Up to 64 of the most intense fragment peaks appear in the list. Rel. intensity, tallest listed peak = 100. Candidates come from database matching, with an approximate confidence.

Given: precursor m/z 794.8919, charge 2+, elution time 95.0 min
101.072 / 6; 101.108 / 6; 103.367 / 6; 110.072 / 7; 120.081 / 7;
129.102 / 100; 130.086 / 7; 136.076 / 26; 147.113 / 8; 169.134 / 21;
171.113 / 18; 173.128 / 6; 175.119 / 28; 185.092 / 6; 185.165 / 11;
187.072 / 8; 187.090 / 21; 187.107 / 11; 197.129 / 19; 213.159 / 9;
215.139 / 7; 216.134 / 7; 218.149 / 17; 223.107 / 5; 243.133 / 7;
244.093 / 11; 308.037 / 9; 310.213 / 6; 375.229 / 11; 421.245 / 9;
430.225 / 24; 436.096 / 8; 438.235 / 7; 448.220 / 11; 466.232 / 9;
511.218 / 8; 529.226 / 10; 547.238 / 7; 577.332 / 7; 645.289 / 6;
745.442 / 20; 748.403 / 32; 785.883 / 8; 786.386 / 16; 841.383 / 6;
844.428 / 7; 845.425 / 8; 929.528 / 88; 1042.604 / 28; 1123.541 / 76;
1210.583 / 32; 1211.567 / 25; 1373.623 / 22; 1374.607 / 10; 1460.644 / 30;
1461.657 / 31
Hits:
- KSYSPYDMLESIR (fairly high, 90%)
Molecular formula: C70H109N17O23S | Monoisotopic mass: 1587.7603 Da | Explained intensity: 39% | Backbone bonds with an ion: 7 of 12 | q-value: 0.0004 | Observed mass: 1587.769 Da | Specificity: one end was not made by the enzyme | Order taken from the database: P5-D7, M8-E10, S11-I12
Marked peaks:
a1: 101.108
imm(Y): 136.076
y1: 175.119
b2: 216.134
y3: 375.229
a4: 438.235
b4-H2O: 448.220
b4: 466.232
internal-YSPY: 511.218
y6: 748.403
parent-H2O^2: 785.883
parent-NH3^2: 786.386
b7: 841.383
y7-H2O: 845.425
y9: 1123.541
y10: 1210.583
y11: 1373.623
y12: 1460.644
y12 13C: 1461.657

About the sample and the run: The sample originates from Homo sapiens. The enzyme used for digestion was trypsin. Mass spectrometer used: Q Exactive.